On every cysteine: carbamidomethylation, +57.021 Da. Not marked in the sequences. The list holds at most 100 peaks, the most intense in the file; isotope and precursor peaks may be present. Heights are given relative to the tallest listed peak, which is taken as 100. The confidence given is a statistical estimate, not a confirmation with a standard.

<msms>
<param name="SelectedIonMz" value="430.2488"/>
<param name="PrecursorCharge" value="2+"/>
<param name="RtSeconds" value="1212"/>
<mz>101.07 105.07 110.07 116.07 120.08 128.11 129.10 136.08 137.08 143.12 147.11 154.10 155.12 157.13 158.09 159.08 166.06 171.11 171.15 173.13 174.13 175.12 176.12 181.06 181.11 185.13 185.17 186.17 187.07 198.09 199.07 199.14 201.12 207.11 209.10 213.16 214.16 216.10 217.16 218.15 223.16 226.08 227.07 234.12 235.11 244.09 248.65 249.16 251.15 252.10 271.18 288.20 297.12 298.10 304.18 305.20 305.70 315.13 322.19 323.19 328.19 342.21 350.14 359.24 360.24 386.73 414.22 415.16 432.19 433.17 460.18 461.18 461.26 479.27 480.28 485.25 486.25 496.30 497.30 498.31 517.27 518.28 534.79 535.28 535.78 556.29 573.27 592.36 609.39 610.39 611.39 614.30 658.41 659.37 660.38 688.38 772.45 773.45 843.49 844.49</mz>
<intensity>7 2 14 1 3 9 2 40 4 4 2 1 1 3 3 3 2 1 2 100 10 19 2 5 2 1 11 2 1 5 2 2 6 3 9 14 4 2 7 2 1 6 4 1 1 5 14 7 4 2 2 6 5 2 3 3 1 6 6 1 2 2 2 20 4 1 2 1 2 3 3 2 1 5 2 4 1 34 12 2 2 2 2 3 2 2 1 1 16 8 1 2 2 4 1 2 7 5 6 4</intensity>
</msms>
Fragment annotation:
158.09 y1-NH3+
173.13 a2+
174.13 a2+ 13C
175.12 y1+
176.12 y1+ 13C
201.12 b2+
271.18 y2-NH3+
288.20 y2+
386.73 y6++
659.37 y5+
660.38 y5+ 13C
772.45 y6+
773.45 y6+ 13C
Candidate peptides: {"SIEELIR": "30%", "SIEELLR": "30%", "SLEEILR": "30%"}
Measured neutral mass: 858.483 Da
Apparently also in the isolation window: SIQDAYIHAIR/3 at m/z 429.57, with y3+ 359.24, y4+ 496.30, y5+ 609.39, y7+ 843.49

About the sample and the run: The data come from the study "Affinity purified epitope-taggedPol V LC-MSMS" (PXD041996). The analysed material came from Arabidopsis thaliana. Experimental condition: strain: T87 cell line; material: cultured cells; genotype: stably expressing 3xFLAG-10xHis-NRPE1 and GFP; extract: anti-FLAG affinity purified Pol V complex; medium: JPL3 medium. Peptides were generated by digestion with trypsin. The fragmentation method was HCD, and the measurements were made on Q Exactive.